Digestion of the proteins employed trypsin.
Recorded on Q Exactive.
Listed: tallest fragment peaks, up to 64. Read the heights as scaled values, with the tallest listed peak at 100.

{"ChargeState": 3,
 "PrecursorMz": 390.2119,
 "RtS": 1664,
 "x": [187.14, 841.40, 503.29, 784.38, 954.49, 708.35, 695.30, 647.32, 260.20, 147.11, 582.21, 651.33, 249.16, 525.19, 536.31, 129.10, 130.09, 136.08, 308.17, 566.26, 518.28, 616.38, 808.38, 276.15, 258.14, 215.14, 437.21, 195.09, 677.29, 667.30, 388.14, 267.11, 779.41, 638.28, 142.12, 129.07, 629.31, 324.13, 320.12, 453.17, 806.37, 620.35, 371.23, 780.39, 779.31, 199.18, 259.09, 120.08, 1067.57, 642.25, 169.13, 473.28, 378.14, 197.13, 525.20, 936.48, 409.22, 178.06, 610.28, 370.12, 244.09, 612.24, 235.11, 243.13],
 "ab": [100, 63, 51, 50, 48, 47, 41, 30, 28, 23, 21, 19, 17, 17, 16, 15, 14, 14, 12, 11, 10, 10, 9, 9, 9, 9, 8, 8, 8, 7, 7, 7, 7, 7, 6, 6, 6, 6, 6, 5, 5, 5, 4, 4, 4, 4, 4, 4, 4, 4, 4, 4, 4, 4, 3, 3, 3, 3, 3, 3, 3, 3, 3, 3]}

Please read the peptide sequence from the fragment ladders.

Precursor m/z 390.2119 at 3+ works out to 1167.614 Da neutral mass.

Reading from the C-terminal end, the y series starts at water plus a proton (19.018):
y1 147.11: +128.09 = K
y2 260.20: +113.09 = L/I
y4 518.28: +258.08 = tentatively E + E
y5 647.32: +129.04 = E
y6 784.38: +137.06 = H
y7 841.40: +57.02 = G
y8 954.49: +113.09 = L/I
y9 1067.57: +113.08 = L/I
Last y ion to whole peptide (MH+): 101.05 = T

b series, read from the N-terminus, starting from a proton (1.007):
b2 215.14: +214.13 = maybe L/I + T; order not shown
b(n) 780.39: +565.25 = a stretch that the mass alone does not identify
Whole peptide (MH+, less water) minus the last b ion: 370.22 = a stretch that the mass alone does not identify

From b 780.39, y 518.28 and the neutral mass: 129.04 = E
From b 780.39, y 260.20 and the neutral mass: 129.04 = E

TILGHEEEIK, calculated mass 1167.614 Da, is the peptide that was matched. Telling L from I takes more than these masses.

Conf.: high
Assignments: 129.10 is y1-18, 130.09 is y1-17, 147.11 is y1, 187.14 is a2, 195.09 is internal GH, 197.13 is b2-18, 215.14 is b2, 243.13 is internal EI, 259.09 is internal EE, 260.20 is y2, 267.11 is internal HE, 308.17 is internal LGH, 324.13 is internal GHE, 370.12 is internal EEE-18, 371.23 is y3-18, 388.14 is internal EEE, 437.21 is internal LGHE, 453.17 is internal GHEE, 518.28 is y4, 525.19 is internal HEEE, 629.31 is y5-18, 647.32 is y5, 780.39 is b7, 784.38 is y6, 841.40 is y7, 936.48 is y8-18, 954.49 is y8, 1067.57 is y9